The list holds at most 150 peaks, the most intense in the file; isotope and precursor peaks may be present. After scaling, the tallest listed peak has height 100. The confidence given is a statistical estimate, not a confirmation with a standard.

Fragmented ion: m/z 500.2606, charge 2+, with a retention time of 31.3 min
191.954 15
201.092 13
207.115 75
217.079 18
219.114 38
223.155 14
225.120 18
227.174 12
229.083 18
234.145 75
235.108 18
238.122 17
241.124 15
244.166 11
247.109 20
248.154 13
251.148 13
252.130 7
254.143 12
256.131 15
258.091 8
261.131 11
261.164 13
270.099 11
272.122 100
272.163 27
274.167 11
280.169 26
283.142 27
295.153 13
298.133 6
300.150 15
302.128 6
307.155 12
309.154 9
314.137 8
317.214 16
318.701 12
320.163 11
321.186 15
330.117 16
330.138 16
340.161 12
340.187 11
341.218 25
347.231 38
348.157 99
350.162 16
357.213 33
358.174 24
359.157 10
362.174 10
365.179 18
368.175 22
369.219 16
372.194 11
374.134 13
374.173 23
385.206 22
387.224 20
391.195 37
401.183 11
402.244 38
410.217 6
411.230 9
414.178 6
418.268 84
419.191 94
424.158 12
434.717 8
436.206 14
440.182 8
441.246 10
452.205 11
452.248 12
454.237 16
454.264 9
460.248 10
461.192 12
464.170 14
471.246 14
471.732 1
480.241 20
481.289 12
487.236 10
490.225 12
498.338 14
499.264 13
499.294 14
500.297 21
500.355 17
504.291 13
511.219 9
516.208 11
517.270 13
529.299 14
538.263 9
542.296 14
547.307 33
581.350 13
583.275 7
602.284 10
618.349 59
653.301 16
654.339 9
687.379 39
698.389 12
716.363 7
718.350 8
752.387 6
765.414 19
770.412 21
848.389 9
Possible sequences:
1. AYFAEAISK (confidence 0.99)
Mods: none | Formula: C47H70N10O14 | Monoisotopic mass: 998.5073 Da | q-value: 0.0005 | Measured neutral mass: 998.507 Da
Matched peaks:
348.157 internal-FAE
419.191 internal-FAEA
418.268 y4
207.115 a2
234.145 y2
618.349 y6
347.231 y3
547.307 y5
272.163 internal-AIS
385.206 internal-AEAI
765.414 y7
235.108 b2
653.301 b6
529.299 y5-H2O
511.219 internal-YFAE

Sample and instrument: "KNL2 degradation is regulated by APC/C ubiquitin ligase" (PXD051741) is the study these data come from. The sample was sourced from Arabidopsis thaliana. The sample: extract: IgG bead affinity purification, in-gel tryptic digest. The proteins had been digested by trypsin. Note that the instrument was maXis.